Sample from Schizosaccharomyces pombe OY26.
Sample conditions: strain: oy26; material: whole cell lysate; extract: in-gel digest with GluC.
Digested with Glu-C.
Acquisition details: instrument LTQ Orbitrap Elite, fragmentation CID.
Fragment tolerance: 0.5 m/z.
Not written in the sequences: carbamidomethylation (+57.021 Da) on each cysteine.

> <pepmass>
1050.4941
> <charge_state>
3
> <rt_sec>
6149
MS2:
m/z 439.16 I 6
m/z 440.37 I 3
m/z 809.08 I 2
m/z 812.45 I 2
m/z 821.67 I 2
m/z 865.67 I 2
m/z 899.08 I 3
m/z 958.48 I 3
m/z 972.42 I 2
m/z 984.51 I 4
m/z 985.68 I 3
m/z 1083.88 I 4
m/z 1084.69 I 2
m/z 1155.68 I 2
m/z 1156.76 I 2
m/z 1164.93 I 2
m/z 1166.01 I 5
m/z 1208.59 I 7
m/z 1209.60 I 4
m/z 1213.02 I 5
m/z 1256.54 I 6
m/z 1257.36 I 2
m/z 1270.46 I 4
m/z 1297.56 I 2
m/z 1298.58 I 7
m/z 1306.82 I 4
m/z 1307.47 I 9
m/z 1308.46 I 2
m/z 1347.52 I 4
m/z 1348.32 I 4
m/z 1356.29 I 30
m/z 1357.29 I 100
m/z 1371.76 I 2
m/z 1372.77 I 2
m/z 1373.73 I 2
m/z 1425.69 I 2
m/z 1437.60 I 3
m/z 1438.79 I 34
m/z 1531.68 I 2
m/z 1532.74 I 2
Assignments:
439.16 y3 +YQE
1208.59 y10
1371.76 y11 +Y
1531.68 y12 +C
984.51 b8
1306.82 b22++
1356.29 b23++ +V
1437.60 b24++ +Y
1297.56 b22-H2O++
985.68 b8 iso1
1209.60 y10 iso1
Match: TAKPYFIYPGYAFVCYPNRDSTVYQE, probability 0.90
Monoisotopic mass: 3148.4641 Da
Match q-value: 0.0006